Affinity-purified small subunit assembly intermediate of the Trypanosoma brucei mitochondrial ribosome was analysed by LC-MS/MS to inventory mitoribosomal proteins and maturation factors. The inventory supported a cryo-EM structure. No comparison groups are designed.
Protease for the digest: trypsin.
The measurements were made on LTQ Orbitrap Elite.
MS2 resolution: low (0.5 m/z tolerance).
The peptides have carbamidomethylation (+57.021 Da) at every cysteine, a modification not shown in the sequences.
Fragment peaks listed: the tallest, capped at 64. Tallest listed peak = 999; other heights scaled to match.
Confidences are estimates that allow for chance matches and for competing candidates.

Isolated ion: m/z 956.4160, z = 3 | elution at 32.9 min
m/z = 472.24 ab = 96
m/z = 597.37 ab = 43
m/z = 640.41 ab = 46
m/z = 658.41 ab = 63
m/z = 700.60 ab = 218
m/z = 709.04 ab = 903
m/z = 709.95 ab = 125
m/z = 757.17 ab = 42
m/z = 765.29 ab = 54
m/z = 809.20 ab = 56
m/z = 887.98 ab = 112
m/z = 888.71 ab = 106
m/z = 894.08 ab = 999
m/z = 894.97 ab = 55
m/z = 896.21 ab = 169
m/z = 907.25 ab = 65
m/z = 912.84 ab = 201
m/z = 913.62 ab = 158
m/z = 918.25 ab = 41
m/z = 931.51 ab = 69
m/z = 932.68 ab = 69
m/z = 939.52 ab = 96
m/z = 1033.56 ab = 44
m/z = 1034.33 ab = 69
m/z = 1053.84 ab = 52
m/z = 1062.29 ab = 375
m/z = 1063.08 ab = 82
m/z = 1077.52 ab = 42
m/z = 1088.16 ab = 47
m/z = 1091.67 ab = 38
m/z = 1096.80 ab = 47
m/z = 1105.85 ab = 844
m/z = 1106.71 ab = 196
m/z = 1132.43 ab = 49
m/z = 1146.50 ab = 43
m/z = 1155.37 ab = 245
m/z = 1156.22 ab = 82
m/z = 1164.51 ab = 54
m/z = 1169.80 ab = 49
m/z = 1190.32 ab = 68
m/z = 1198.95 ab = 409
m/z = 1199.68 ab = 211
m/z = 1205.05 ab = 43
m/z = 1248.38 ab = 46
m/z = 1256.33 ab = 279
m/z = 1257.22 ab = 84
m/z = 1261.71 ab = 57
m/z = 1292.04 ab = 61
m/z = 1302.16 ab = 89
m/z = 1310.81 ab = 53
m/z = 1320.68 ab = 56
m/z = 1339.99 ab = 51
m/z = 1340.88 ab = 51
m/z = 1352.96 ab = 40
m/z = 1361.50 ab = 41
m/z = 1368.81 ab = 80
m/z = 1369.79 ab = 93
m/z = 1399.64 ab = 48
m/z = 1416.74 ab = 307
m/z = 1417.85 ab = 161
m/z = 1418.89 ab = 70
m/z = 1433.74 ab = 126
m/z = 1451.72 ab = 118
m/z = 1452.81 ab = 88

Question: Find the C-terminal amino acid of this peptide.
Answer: K, lysine.

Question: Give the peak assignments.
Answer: 472.24 -> b(5); 597.37 -> y(5); 640.41 -> b(7)-H2O; 658.41 -> b(7); 709.04 -> y(12)²⁺; 809.20 -> y(14)²⁺; 894.08 -> y(25)³⁺; 896.21 -> y(16)²⁺; 912.84 -> y(26)³⁺; 931.51 -> y(8); 1033.56 -> y(18)²⁺; 1062.29 -> y(19)²⁺; 1077.52 -> b(11); 1091.67 -> y(9); 1105.85 -> y(20)²⁺; 1155.37 -> y(21)²⁺; 1164.51 -> b(12); 1198.95 -> y(22)²⁺; 1256.33 -> y(23)²⁺; 1310.81 -> b(25)²⁺; 1368.81 -> y(26)²⁺; 1399.64 -> y(12)-NH3; 1416.74 -> y(12); 1417.85 -> y(12)+i; 1451.72 -> b(15); 1452.81 -> b(15)+i

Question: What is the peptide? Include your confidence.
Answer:
1. MGPADSVSGCDSSSLPNNCGNYHLVTK (high, 99%)

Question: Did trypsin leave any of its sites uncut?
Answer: No missed sites.